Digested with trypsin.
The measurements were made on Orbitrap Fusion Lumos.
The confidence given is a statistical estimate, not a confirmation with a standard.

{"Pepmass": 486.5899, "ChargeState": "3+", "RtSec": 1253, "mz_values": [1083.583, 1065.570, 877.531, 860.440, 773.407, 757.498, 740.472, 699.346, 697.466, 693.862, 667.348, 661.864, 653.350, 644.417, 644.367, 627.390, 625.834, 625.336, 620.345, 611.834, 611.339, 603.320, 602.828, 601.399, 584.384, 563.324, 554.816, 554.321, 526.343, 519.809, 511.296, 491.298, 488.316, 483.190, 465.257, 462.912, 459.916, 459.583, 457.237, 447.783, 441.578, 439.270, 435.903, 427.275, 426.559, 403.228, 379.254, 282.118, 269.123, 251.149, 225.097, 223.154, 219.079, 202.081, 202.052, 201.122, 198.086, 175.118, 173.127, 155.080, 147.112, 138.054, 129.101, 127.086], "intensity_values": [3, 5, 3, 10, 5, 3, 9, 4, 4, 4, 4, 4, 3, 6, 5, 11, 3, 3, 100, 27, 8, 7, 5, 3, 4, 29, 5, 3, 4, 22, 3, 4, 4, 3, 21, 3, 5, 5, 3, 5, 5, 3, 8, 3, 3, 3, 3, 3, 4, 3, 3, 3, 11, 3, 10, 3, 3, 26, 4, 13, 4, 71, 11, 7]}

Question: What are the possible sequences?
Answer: AM(+15.99)NSGSHLTVLRR (99%)

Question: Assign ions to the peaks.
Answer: 155.080 -> b2-CH4SO+, 173.127 -> internal-TV-CO, 175.118 -> y1+, 201.122 -> internal-TV, 202.081 -> internal-NS, 219.079 -> b2+, 223.154 -> internal-HL-CO, 225.097 -> internal-SH, 251.149 -> internal-HL, 269.123 -> b3-CH4SO+, 282.118 -> internal-GSH, 379.254 -> y6++, 427.275 -> y3-NH3+, 439.270 -> y7-NH3++, 447.783 -> y7++, 462.912 -> y12+++, 465.257 -> precursor-CH4SO+++, 491.298 -> y8++, 511.296 -> y9-NH3++, 519.809 -> y9++, 526.343 -> y4-NH3+, 554.321 -> y10-H2O++, 554.816 -> y10-NH3++, 563.324 -> y10++, 611.339 -> y11-H2O++, 611.834 -> y11-NH3++, 620.345 -> y11++, 627.390 -> y5-NH3+, 644.417 -> y5+, 661.864 -> y12-CH4SO++, 693.862 -> y12++, 740.472 -> y6-NH3+, 757.498 -> y6+, 877.531 -> y7-NH3+